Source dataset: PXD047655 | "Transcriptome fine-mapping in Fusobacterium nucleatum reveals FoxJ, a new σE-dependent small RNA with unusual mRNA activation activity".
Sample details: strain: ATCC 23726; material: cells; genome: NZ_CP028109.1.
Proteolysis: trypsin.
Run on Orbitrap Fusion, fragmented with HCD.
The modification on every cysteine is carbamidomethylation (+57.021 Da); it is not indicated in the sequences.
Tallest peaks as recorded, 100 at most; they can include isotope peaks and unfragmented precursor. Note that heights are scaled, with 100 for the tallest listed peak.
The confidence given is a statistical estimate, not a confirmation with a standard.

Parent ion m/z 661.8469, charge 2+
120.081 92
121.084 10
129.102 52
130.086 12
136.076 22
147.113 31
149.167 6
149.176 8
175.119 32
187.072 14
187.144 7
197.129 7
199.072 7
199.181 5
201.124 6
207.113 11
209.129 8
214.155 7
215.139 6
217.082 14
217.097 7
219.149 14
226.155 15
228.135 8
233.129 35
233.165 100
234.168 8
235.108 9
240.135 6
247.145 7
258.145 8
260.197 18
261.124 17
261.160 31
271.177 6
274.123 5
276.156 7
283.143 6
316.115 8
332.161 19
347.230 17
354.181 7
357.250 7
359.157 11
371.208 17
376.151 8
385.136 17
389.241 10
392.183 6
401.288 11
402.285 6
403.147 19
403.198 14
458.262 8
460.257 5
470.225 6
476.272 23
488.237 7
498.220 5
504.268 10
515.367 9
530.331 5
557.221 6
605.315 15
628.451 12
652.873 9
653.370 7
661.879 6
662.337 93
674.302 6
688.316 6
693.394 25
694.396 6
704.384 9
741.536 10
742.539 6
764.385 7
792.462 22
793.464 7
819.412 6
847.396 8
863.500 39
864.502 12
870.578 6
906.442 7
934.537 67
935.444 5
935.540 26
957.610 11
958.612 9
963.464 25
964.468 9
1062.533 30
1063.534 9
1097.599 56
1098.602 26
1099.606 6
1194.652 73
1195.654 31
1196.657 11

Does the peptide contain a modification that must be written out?
No, nothing to report.

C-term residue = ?
Lysine, written K.

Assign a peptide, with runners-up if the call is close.
* FIVGSDVTDIEK (confidence 99%)

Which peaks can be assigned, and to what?
ion	m/z
Imm-F	120.081
Imm-F isotope	121.084
y1-H2O	129.102
y1-NH3	130.086
y1	147.113
a2	233.165
a2 isotope	234.168
y2-H2O	258.145
b2	261.160
y2	276.156
VGSD internal	359.157
y3	389.241
y4	504.268
y5	605.315
y6	704.384
y8	906.442
y9	963.464
y9 isotope	964.468
y10	1062.533
y10 isotope	1063.534
Probably co-isolated: KPYAAVYEIIR (2+), giving y1 175.119, b2 226.155, y3 401.288, b4 460.257, y4 530.331, y5 693.394, y6 792.462, y7 863.500, y8 934.537, y9 1097.599, y10 1194.652